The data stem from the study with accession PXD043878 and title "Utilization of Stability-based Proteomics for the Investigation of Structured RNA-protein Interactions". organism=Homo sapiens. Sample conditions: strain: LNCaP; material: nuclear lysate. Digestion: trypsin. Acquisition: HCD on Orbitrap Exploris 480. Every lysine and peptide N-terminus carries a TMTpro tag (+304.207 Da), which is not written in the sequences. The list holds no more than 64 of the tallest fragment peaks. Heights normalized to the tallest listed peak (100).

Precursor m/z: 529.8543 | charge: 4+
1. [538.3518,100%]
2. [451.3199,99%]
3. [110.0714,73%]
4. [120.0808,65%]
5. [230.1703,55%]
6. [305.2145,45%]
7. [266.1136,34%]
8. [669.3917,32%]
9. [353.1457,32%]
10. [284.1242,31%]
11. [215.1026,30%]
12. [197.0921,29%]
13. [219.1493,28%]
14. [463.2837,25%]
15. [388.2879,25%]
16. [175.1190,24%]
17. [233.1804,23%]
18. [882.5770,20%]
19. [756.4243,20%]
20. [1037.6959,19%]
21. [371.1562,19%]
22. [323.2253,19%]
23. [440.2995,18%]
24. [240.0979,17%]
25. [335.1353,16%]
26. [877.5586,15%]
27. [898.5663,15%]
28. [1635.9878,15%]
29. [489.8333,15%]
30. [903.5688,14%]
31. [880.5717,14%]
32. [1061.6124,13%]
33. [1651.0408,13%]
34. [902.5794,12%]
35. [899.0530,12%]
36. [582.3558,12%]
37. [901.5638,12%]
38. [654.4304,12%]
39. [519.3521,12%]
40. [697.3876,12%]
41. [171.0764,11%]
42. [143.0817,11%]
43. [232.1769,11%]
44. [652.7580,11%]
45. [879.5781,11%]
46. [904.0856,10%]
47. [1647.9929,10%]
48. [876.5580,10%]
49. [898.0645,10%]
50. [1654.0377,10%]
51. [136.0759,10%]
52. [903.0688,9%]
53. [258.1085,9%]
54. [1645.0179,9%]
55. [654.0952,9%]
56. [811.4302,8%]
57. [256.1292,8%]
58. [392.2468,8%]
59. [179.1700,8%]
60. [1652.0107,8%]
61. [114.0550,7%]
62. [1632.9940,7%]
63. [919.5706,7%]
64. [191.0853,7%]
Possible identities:
1) KAAVTPGKK [90%]
Modifications: only the fixed ones
Monoisotopic mass: 2115.3886 Da
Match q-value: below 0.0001
Observed mass: 2115.388 Da
Annotation:
1. [538.3518,100%] (n/a)
2. [451.3199,99%] (y1)
3. [110.0714,73%] (n/a)
4. [120.0808,65%] (n/a)
5. [230.1703,55%] (n/a)
6. [305.2145,45%] (tag ion)
7. [266.1136,34%] (n/a)
8. [669.3917,32%] (n/a)
9. [353.1457,32%] (n/a)
10. [284.1242,31%] (n/a)
11. [215.1026,30%] (n/a)
12. [197.0921,29%] (n/a)
13. [219.1493,28%] (n/a)
14. [463.2837,25%] (n/a)
15. [388.2879,25%] (n/a)
16. [175.1190,24%] (n/a)
17. [233.1804,23%] (n/a)
18. [882.5770,20%] (n/a)
19. [756.4243,20%] (n/a)
20. [1037.6959,19%] (y4)
21. [371.1562,19%] (n/a)
22. [323.2253,19%] (n/a)
23. [440.2995,18%] (b3²⁺)
24. [240.0979,17%] (n/a)
25. [335.1353,16%] (n/a)
26. [877.5586,15%] (n/a)
27. [898.5663,15%] (n/a)
28. [1635.9878,15%] (n/a)
29. [489.8333,15%] (b4²⁺)
30. [903.5688,14%] (n/a)
31. [880.5717,14%] (n/a)
32. [1061.6124,13%] (n/a)
33. [1651.0408,13%] (n/a)
34. [902.5794,12%] (n/a)
35. [899.0530,12%] (n/a)
36. [582.3558,12%] (n/a)
37. [901.5638,12%] (n/a)
38. [654.4304,12%] (n/a)
39. [519.3521,12%] (y4²⁺)
40. [697.3876,12%] (n/a)
41. [171.0764,11%] (n/a)
42. [143.0817,11%] (n/a)
43. [232.1769,11%] (n/a)
44. [652.7580,11%] (n/a)
45. [879.5781,11%] (n/a)
46. [904.0856,10%] (n/a)
47. [1647.9929,10%] (n/a)
48. [876.5580,10%] (n/a)
49. [898.0645,10%] (n/a)
50. [1654.0377,10%] (n/a)
51. [136.0759,10%] (n/a)
52. [903.0688,9%] (n/a)
53. [258.1085,9%] (n/a)
54. [1645.0179,9%] (n/a)
55. [654.0952,9%] (n/a)
56. [811.4302,8%] (n/a)
57. [256.1292,8%] (n/a)
58. [392.2468,8%] (n/a)
59. [179.1700,8%] (n/a)
60. [1652.0107,8%] (n/a)
61. [114.0550,7%] (n/a)
62. [1632.9940,7%] (n/a)
63. [919.5706,7%] (n/a)
64. [191.0853,7%] (n/a)